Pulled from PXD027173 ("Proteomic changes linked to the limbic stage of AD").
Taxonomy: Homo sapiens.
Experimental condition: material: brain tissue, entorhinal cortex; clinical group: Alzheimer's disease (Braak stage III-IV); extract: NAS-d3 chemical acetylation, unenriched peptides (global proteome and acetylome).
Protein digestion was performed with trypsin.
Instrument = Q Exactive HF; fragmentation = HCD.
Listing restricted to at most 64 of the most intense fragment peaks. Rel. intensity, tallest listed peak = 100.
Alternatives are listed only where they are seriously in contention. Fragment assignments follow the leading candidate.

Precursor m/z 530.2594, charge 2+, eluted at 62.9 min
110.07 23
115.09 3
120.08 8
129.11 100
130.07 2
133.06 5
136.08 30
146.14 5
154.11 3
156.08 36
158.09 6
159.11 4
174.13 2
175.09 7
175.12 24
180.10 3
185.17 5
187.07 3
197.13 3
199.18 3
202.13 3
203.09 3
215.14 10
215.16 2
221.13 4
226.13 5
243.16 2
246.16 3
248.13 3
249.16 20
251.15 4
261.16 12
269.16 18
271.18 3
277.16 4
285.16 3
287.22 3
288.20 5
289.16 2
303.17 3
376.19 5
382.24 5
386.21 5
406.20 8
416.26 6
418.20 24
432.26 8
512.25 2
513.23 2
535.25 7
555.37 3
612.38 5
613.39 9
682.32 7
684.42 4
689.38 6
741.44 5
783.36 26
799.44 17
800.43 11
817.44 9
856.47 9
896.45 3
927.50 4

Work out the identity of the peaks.
175.12 y1 +R | 406.20 y4 +GSS | 535.25 y5 +E | 682.32 y6 +F | 783.36 y7 +T | 896.45 y8 +L | 277.16 b2 +YL | 158.09 y1-NH3 | 249.16 a2 | 120.08 F immonium | 136.08 Y immonium

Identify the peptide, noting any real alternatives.
YLTFEGSSR (very high, 99%)

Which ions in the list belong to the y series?
y1, y4, y5, y6, y7 and y8.

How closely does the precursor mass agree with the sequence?
+0.9 ppm, based on a calculated m/z of 530.2589.

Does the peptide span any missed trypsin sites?
No missed sites.

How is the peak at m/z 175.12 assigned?
The signal at m/z 175.12 is annotated y1: the last residue (R), charge 1+.